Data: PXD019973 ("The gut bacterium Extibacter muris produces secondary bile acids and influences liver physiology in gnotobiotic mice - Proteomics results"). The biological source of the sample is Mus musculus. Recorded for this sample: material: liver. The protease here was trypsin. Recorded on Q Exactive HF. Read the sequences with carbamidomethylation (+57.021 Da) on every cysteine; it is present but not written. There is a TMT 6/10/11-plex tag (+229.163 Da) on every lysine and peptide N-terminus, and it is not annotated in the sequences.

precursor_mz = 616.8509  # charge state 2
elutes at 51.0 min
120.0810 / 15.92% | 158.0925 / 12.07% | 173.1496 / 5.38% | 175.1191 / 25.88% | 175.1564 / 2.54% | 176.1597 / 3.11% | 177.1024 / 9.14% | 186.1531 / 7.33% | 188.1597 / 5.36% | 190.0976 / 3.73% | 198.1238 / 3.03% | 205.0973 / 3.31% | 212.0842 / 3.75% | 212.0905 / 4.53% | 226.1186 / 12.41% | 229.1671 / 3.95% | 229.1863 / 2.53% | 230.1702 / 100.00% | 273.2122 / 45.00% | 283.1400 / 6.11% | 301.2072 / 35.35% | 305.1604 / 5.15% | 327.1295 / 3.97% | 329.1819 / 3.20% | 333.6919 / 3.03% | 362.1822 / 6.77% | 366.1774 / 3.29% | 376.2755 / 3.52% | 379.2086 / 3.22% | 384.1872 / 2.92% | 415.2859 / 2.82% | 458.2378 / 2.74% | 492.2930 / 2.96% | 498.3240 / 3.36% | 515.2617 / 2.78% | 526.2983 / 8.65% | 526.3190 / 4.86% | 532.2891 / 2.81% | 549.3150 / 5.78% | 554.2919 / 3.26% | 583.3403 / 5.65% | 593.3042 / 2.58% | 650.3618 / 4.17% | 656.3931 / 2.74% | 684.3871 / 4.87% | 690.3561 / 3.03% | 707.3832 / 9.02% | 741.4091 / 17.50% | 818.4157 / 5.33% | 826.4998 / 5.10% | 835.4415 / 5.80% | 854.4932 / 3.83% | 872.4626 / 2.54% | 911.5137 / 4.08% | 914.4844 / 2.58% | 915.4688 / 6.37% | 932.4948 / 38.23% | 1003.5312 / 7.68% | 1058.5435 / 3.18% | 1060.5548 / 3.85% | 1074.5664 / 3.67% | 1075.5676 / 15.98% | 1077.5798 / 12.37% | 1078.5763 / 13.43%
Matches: {"APQGTGLGFR": "99%"}
PTMs: only the fixed ones
Calculated mass: 1231.6876 Da
Backbone bonds with an ion: 9 of 9
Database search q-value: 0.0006
Taxon: Mus musculus
Cleavage: one end was not made by the enzyme
Annotation: 120.08: immonium F | 158.09: y1-NH3 | 175.12: y1 | 177.10: internal GF-CO | 198.12: internal PQ-CO | 205.10: internal GF | 226.12: internal PQ | 230.17: whole tag | 273.21: a1 | 283.14: internal PQG | 301.21: b1 | 305.16: y2-NH3 | 329.18: internal GTGL | 362.18: y3-NH3 | 379.21: y3 | 384.19: internal PQGT | 458.24: y9-NH3^2 | 492.29: y4 | 498.32: a3 | 526.32: b3 | 532.29: y5-NH3 | 549.32: y5 | 554.29: internal PQGTGL | 583.34: b4 | 650.36: y6 | 656.39: a5 | 684.39: b5 | 690.36: y7-NH3 | 707.38: y7 | 741.41: b6 | 818.42: y8-NH3 | 826.50: a7 | 835.44: y8 | 854.49: b7 | 911.51: b8 | 914.48: y9-H2O | 915.47: y9-NH3 | 932.49: y9